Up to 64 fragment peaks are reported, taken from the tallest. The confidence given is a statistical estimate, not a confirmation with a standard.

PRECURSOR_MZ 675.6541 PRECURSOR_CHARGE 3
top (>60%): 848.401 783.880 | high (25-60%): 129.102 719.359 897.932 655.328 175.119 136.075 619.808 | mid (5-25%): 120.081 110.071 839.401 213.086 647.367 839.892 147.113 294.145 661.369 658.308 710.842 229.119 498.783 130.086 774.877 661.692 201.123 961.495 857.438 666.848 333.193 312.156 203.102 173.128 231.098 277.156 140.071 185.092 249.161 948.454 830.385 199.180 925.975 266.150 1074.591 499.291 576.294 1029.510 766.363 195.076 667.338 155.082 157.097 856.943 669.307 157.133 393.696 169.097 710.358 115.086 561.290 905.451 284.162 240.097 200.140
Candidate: ETVEEQASTTERVFQDR, very high
Calculated monoisotopic mass: 2023.9447 Da | Explained intensity: 56% | Bonds covered: 9 of 16 | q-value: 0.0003 | Observed mass: 2023.940 Da
Marked peaks:
120.081: F immonium
173.128: internal TV-CO
175.119: y1
201.123: internal TV
203.102: a2
213.086: b2-H2O
229.119: internal VE
231.098: b2
312.156: b3-H2O
576.294: y9++
619.808: y10++
655.328: y11++
710.358: y12-H2O++
710.842: y12-NH3++
719.359: y12++
774.877: y13-H2O++
783.880: y13++
839.401: y14-H2O++
839.892: y14-NH3++
848.401: y14++
897.932: y15++
948.454: y16++

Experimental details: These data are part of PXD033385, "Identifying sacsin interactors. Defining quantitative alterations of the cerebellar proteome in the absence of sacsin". Species listed for the study: Homo sapiens and Mus musculus. The sample: strain: C57BL/6; material: cerebellum; genotype: wild type; extract: whole tissue lysate (8 M urea); method: Orbitrap Exploris 480. The peptides result from digestion with trypsin. Method used for fragmentation: HCD.